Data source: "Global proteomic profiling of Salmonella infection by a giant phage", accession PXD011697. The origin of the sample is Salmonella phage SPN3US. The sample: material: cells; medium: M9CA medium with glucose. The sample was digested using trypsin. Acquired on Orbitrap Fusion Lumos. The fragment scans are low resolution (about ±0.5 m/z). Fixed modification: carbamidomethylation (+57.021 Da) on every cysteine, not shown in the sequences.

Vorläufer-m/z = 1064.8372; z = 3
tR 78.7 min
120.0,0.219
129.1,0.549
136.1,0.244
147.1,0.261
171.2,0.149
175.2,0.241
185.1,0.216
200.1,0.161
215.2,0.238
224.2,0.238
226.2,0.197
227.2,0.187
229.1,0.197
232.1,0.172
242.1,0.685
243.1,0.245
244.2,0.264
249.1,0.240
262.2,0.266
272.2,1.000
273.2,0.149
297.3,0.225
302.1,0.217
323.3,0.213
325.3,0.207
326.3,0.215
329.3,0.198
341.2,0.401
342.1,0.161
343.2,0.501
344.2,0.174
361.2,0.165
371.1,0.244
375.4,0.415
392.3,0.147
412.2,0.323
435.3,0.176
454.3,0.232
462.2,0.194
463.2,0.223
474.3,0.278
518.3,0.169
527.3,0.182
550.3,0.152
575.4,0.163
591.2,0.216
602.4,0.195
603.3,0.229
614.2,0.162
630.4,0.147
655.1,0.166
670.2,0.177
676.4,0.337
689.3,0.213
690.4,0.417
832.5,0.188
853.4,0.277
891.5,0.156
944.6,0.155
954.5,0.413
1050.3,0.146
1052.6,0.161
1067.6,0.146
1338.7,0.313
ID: VDGVFTADPAKDPSATM[Oxidation]YDQLTYSEVLDK
Chance of being right: 0.90
Intensity explained: 35%
Bonds covered: 12 of 28
Marked peaks: {"immonium F": 120.0, "y1-H2O": 129.1, "immonium Y": 136.1, "y1": 147.1, "b2": 215.2, "a3 or y2-H2O": 244.2, "y2": 262.2, "b3": 272.2, "b4": 371.1, "y3": 375.4, "y4": 474.3, "b5": 518.3, "y5": 603.3, "y6 or b7": 690.4, "y7": 853.4, "y8": 954.5, "y9": 1067.6}